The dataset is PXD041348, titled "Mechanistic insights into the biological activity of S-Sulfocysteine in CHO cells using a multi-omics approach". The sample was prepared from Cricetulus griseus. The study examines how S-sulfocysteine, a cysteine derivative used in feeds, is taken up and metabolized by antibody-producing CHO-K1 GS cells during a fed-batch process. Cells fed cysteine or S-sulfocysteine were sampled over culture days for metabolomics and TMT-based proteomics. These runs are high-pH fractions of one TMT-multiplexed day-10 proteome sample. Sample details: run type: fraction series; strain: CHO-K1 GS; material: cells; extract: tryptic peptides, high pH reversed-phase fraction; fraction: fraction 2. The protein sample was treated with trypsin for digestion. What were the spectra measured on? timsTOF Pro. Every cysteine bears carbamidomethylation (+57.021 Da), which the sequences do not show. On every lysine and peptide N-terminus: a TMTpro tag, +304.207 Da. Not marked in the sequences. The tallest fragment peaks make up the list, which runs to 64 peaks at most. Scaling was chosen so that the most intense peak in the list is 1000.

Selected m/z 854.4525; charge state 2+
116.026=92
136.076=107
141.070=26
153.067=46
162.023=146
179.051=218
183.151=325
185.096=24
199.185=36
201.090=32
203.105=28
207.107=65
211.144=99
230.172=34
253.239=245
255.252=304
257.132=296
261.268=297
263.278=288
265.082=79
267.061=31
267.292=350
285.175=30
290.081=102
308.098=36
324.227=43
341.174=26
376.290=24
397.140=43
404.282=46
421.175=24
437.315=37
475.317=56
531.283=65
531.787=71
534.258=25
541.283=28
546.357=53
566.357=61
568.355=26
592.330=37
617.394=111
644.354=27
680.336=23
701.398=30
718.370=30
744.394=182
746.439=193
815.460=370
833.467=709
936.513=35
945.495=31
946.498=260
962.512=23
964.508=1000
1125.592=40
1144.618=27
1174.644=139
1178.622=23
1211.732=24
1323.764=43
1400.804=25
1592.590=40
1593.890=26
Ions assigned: 179.051 = y1 +C, 421.175 = y3 +LE, 534.258 = y4 +L, 744.394 = y6 +PL, 404.282 = b1 +V, 475.317 = b2 +A, 546.357 = b3 +A, 617.394 = b4 +A, 746.439 = b5 +E, 833.467 = b6 +S, 964.508 = b7 +M, 1174.644 = b9 +PL, 1400.804 = b11 +LL, 290.081 = y2-H2O, 815.460 = b6-H2O, 946.498 = b7-H2O, 376.290 = a1, 936.513 = a7, 211.144 = internal-PL, 324.227 = internal-PLL, 437.315 = internal-PLLL, 566.357 = internal-PLLLE
Call: VAAAESMPLLLEC
Probability: 99%
Other possibilities: none
Calculated monoisotopic mass: 1706.8908 Da; Mass error: -0.2 ppm; Residues the ladder does not order: P8-L9